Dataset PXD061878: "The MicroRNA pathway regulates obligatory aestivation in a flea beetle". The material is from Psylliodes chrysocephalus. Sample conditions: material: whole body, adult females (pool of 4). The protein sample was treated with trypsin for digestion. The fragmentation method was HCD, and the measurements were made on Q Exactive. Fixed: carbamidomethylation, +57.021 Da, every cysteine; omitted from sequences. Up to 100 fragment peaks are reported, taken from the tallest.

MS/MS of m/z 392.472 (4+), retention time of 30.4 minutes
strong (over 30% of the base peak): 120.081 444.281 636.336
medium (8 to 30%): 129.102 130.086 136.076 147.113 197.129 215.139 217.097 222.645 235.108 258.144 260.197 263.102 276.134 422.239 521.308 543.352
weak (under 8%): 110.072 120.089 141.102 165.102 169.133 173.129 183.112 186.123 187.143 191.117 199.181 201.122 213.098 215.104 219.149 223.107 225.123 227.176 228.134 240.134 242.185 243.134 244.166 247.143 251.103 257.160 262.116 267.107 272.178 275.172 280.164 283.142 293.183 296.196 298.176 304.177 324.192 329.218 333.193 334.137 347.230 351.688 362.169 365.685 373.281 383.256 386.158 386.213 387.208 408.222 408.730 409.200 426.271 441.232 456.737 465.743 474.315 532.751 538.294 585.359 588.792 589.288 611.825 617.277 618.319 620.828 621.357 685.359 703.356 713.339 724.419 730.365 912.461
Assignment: LNVHEHISYTLLK 0.99
Molecular formula: C72H115N19O20
Monoisotopic mass: 1565.8566 Da
Neutral mass: 1565.859 Da
Cleavage: one end was not made by the enzyme
Residues whose order the peaks leave open: L1-N2, V3-H6, Y9-T10
Fragment annotation:
136.08  Y immonium
147.11  y1
129.10  y1-H2O
260.20  y2
130.09  y1-NH3
730.37  b6
456.74  b8-H2O++
373.28  y3
465.74  b8++
228.13  b2
187.14  y3++
365.69  b6++
110.07  H immonium
724.42  y6
242.19  y2-H2O
589.29  b10-NH3++
588.79  b10-H2O++
912.46  b8-H2O
713.34  b6-NH3